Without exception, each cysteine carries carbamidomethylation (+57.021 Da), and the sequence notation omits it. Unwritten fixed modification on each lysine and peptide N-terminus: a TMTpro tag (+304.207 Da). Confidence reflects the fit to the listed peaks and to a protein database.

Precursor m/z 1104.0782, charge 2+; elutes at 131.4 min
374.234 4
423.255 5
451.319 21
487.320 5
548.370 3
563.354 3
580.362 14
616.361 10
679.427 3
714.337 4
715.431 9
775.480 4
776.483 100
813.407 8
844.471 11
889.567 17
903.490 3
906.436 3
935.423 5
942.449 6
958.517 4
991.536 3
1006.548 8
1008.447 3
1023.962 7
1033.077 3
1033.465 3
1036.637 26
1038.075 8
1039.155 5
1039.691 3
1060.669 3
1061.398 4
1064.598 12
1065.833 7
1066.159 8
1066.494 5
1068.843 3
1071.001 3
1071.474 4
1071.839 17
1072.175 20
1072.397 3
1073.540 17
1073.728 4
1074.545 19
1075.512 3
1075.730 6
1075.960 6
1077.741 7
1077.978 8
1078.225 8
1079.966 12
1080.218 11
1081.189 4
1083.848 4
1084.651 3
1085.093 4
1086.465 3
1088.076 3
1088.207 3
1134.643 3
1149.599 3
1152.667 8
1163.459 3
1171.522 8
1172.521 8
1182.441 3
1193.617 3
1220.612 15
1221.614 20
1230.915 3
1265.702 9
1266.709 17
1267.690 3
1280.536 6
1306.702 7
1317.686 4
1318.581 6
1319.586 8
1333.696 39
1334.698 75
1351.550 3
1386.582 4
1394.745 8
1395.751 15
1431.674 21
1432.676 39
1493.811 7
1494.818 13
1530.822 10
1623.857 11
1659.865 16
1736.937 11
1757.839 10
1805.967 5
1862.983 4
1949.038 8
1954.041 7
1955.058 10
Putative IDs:
#1 S[+79.9663]IEVENDFLPVEK (prob. 99%)
PTMs: phosphorylation on S1
Elemental formula: C84[13C]14H158N17[15N]4O33P
Theoretical neutral mass: 2206.1420 Da
Precursor error: -0.1 ppm
Explained intensity: 44%
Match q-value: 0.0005
From protein: SH3 domain-containing kinase-binding protein 1 (Sh3kbp1, Q8R550)
Position in protein: 274-286
Assignments: y(1) = 451.319, b(2)-H3PO4 = 487.320, y(2) = 580.362, b(3)-H3PO4 = 616.361, y(3) = 679.427, b(3) = 714.337, b(4)-H3PO4 = 715.431, y(4) = 776.483, b(4) = 813.407, b(5)-H3PO4 = 844.471, y(5) = 889.567, b(5) = 942.449, b(6)-H3PO4 = 958.517, y(6) = 1036.637, b(7)-H3PO4 = 1073.540, b(7)-H3PO4 M+1 = 1074.545, y(7)-NH3 = 1134.643, b(7) = 1171.522, b(7) M+1 = 1172.521, b(8)-H3PO4 = 1220.612, b(8)-H3PO4 M+1 = 1221.614, y(8) = 1265.702, b(8) = 1318.581, b(8) M+1 = 1319.586, b(9)-H3PO4 = 1333.696, y(9) = 1394.745, b(9) = 1431.674, y(10) = 1493.811

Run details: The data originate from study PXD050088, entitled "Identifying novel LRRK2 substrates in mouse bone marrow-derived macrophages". Derived from Mus musculus. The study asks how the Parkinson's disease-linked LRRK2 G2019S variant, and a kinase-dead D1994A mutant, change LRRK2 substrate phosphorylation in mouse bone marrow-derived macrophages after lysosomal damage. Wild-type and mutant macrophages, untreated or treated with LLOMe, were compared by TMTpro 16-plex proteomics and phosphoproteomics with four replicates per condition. Sample conditions: material: bone marrow-derived macrophages. Proteolysis: trypsin. Precursors were fragmented using CID; instrument: Orbitrap Eclipse.